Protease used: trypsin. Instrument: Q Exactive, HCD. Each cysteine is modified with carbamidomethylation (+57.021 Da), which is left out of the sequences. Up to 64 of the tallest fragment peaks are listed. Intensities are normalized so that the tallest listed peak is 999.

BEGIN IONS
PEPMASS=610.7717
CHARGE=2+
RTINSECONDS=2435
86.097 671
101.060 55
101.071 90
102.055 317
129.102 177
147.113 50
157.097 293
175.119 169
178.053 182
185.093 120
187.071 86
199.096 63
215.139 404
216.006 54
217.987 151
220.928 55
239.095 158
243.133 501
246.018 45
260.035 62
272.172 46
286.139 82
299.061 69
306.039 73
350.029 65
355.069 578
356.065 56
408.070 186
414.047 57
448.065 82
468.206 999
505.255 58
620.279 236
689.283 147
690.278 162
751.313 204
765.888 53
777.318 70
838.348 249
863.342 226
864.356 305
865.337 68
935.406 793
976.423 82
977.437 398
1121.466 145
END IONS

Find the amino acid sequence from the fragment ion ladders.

Precursor m/z = 610.7717, charge = 2+, neutral mass = 1219.529 Da.

Stepping through the y ions from the C-terminus, beginning from water plus a proton (19.018):
y1 175.119: +156.101 = R
y? 505.255: +330.136 = an unresolved gap
y? 620.279: +115.024 = maybe D
y? 751.313: +131.034 = M
y? 838.348: +87.035 = S
y? 935.406: +97.058 = P
y? 1121.466: +186.060 = maybe W, or A + D, or E + G; order not shown
MH+ exceeds the last y ion by 99.07, corresponding to V

Stepping through the b ions from the N-terminus, beginning from a proton (1.007):
b? 157.097: +156.090 = maybe R, or G + V; order not shown
b? 286.139: +129.042 = E

Between the cleavages of b 157.097 and y 1121.466, by the precursor mass: 57.02 = G

Sequence with mass gaps: VGEPSM[115.024][330.136]R.

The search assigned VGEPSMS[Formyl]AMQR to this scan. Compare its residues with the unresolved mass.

Gap 115.024 -> S[Formyl] (115.027)
Gap 330.136 -> AMQ (330.136)
The whole peptide comes to 1219.533 Da, against 1219.529 measured.

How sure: 0.90
Assigned peaks: 175.119 = y_1, 505.255 = y_4, 620.279 = y_5, 751.313 = y_6, 838.348 = y_7, 935.406 = y_8, 468.206 = y_8 2+, 1121.466 = y_10, 157.097 = b_2, 286.139 = b_3, 129.102 = a_2, 101.071 = imm Q, 102.055 = imm E